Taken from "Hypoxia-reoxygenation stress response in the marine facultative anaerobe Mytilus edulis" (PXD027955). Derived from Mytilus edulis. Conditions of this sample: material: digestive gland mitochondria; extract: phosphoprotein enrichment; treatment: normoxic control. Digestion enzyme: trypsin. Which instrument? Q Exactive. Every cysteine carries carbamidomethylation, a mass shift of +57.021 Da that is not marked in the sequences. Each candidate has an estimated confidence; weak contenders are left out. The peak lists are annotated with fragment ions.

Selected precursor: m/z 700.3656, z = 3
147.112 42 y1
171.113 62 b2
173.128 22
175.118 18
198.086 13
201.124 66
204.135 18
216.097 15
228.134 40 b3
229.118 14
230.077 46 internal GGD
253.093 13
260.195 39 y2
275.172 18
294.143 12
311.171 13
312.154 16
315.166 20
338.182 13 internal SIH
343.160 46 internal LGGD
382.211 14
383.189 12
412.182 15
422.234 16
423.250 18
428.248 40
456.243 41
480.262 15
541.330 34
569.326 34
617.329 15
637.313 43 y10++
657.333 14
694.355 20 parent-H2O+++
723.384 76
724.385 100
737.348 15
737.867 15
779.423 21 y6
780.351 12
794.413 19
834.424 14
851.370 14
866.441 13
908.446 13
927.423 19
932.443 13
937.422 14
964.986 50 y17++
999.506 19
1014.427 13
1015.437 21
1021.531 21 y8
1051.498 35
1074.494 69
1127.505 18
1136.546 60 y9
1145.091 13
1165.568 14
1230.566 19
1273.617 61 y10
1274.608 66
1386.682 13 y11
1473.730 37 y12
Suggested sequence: GLGGDLLSIHDQNELNYIK 0.99
Modifications: none | Chemical formula: C92H147N25O31 | Theoretical neutral mass: 2098.0695 Da | Mass error: +2.6 ppm | Matched intensity: 35% | Cleavages seen: 10 of 18 | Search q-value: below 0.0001 | Stretches of unproven order: G1-L2, G4-L7, Q12-N13, E14-Y17